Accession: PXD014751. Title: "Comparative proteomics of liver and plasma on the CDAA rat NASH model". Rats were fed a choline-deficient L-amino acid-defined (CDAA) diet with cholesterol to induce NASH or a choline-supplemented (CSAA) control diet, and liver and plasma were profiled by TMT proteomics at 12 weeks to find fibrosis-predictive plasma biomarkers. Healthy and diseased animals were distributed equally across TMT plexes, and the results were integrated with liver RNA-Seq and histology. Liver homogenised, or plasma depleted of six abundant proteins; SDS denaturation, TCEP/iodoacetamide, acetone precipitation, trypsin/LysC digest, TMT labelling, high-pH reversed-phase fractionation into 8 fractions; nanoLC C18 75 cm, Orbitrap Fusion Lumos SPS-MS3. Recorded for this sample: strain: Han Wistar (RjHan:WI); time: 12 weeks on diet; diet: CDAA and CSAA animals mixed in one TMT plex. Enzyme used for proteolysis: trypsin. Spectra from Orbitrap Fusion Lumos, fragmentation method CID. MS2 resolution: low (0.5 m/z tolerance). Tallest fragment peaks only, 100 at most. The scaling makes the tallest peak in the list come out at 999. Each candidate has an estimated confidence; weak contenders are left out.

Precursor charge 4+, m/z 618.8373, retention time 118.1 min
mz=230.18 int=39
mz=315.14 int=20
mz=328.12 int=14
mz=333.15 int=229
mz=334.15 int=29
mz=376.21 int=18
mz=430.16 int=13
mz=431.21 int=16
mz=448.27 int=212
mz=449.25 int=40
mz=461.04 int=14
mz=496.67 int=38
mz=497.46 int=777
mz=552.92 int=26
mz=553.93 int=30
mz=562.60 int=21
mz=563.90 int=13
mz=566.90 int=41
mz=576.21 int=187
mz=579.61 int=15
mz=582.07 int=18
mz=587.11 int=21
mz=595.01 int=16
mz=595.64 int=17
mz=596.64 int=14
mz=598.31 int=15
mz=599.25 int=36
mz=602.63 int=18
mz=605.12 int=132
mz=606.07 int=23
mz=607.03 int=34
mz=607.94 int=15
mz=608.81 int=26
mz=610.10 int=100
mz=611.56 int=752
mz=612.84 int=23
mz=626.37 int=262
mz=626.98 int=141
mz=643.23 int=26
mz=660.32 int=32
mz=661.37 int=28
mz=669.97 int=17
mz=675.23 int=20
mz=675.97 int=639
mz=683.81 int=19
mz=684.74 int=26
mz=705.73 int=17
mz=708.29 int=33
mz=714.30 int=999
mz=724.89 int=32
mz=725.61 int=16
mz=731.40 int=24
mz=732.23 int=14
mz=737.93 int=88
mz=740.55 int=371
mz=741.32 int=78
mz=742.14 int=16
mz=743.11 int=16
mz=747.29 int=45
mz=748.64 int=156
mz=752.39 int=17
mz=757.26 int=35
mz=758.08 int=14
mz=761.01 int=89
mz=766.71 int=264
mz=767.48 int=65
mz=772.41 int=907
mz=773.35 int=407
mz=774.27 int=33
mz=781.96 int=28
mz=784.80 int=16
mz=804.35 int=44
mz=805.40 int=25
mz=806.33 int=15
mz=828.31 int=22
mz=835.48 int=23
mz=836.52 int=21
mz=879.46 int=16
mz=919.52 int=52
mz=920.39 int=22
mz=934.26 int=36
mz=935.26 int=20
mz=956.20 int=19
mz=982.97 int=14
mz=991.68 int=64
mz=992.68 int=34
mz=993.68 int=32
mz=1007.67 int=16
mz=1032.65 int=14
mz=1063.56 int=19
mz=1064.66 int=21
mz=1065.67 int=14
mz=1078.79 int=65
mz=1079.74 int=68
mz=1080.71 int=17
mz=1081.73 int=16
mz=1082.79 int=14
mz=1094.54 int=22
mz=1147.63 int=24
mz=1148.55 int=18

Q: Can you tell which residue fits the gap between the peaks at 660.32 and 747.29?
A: Between the peaks lies a gap of 86.97, matching serine (S), for which the residue mass is 87.03.

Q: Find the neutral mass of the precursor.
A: 2471.320 Da. Working: subtract the proton mass 1.00728 from the m/z, then multiply by 4.

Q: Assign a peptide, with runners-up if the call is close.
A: (+229.16)-AGK(+229.16)YDLDFK(+229.16)SPDDASR
Conf.: 99%

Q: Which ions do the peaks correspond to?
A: y3 333.15 | y4 448.27 | y4 iso1 449.25 | b5++ 497.46 | y8++ 552.92 | b9+++ 576.21 | b10+++ 605.12 | b7++ 611.56 | y9++ 626.37 | y6-NH3 643.23 | y6 660.32 | b12+++ or b8-H2O++ 675.97 | b13+++ 714.30 | b14+++ 737.93 | y11++ 740.55 | y7 747.29 | b15+++ 766.71

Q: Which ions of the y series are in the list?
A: y3, y4, y6, y7, y8, y9 and y11.

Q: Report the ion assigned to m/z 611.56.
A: The m/z 611.56 peak is b7++, meaning the first 7 residues (AGKYDLD), charge 2+.